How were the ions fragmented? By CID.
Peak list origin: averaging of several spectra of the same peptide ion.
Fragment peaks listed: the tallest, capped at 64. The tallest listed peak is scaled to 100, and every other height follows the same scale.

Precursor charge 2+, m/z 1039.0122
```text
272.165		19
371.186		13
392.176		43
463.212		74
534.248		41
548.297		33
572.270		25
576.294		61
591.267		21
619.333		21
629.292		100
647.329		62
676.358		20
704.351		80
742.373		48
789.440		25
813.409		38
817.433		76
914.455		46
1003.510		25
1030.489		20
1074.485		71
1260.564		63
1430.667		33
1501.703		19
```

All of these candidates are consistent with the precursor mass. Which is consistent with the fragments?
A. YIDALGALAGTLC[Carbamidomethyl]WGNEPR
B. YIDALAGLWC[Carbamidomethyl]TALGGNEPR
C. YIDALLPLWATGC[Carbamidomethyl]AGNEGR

Which one? B, YIDALAGLWC[Carbamidomethyl]TALGGNEPR.

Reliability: 99%
Marked peaks:
272.165	y2
371.186	internal DALA
392.176	b3
463.212	b4
548.297	a5
572.270	y5
576.294	b5
619.333	a6
629.292	y6
647.329	b6
676.358	a7
704.351	b7
742.373	y7
789.440	a8
813.409	y8
817.433	b8
914.455	y9
1003.510	b9
1030.489	precursor-NH3²⁺
1074.485	y10
1260.564	y11
1430.667	y13
1501.703	y14